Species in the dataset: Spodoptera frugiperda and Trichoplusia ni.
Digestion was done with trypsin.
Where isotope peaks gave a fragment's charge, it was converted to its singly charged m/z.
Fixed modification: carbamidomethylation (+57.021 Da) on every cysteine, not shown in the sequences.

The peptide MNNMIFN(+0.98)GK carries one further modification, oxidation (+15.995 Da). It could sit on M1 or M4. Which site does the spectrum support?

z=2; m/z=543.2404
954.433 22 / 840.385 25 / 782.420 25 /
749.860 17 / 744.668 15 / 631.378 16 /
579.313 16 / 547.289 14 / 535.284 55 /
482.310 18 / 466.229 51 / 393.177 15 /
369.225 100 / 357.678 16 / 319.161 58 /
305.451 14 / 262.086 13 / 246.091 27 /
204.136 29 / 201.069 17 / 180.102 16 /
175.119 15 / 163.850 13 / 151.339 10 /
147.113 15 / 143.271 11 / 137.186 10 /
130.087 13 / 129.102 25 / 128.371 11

The modification sits at M4, so the peptide is MNNM(+15.99)IFN(+0.98)GK. The ions b2+ at 246.091, y7+ at 840.385 and y8+ at 954.433 fit M4 and not M1.

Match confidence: 98%
Fragment matches: 147.113 is y1+, 204.136 is y2+, 319.161 is y3+, 466.229 is y4+, 579.313 is y5+, 840.385 is y7+, 954.433 is y8+, 246.091 is b2+, 129.102 is y1-H2O+, 130.087 is y1-NH3+